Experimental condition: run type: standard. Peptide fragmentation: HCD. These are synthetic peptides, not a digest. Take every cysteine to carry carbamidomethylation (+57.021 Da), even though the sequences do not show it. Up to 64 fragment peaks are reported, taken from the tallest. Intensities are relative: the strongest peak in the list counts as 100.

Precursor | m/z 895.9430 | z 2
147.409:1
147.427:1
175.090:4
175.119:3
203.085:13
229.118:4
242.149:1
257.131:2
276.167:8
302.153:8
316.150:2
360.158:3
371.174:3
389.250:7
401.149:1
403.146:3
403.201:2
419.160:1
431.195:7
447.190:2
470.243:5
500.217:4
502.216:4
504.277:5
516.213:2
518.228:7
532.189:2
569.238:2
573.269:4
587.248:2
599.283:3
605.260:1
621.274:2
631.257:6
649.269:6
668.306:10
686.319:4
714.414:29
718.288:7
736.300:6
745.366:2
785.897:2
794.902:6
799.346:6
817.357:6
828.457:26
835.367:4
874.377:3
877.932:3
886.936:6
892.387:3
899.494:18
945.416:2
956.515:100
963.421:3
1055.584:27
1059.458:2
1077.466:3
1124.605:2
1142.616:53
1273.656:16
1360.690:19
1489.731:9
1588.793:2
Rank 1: AMVESMSVGANPLDITR - high, 99%
PTMs: none
Calculated mass: 1789.8703 Da
Precursor mass error: +0.7 ppm
Matched intensity: 89%
Neutral mass: 1789.871 Da
Order taken from the database: A1-M2, P12-L13
Fragment annotation:
147.409:1 <n/a>
147.427:1 <n/a>
175.090:4 <a2>
175.119:3 <y1>
203.085:13 <b2>
229.118:4 <internal VE>
242.149:1 <n/a>
257.131:2 <n/a>
276.167:8 <y2>
302.153:8 <b3>
316.150:2 <internal VES>
360.158:3 <internal MVE>
371.174:3 <n/a>
389.250:7 <y3>
401.149:1 <n/a>
403.146:3 <n/a>
403.201:2 <a4>
419.160:1 <n/a>
431.195:7 <b4>
447.190:2 <internal MVES>
470.243:5 <y9-NH3++>
500.217:4 <b5-H2O>
502.216:4 <n/a>
504.277:5 <y4>
516.213:2 <n/a>
518.228:7 <b5>
532.189:2 <n/a>
569.238:2 <n/a>
573.269:4 <n/a>
587.248:2 <n/a>
599.283:3 <n/a>
605.260:1 <n/a>
621.274:2 <a6>
631.257:6 <b6-H2O>
649.269:6 <b6>
668.306:10 <n/a>
686.319:4 <n/a>
714.414:29 <y6>
718.288:7 <b7-H2O>
736.300:6 <b7>
745.366:2 <y14++>
785.897:2 <y15-H2O++>
794.902:6 <y15++>
799.346:6 <n/a>
817.357:6 <b8-H2O>
828.457:26 <y7>
835.367:4 <b8>
874.377:3 <b9-H2O>
877.932:3 <n/a>
886.936:6 <prec-H2O++>
892.387:3 <b9>
899.494:18 <y8>
945.416:2 <b10-H2O>
956.515:100 <y9>
963.421:3 <b10>
1055.584:27 <y10>
1059.458:2 <b11-H2O>
1077.466:3 <b11>
1124.605:2 <y11-H2O>
1142.616:53 <y11>
1273.656:16 <y12>
1360.690:19 <y13>
1489.731:9 <y14>
1588.793:2 <y15>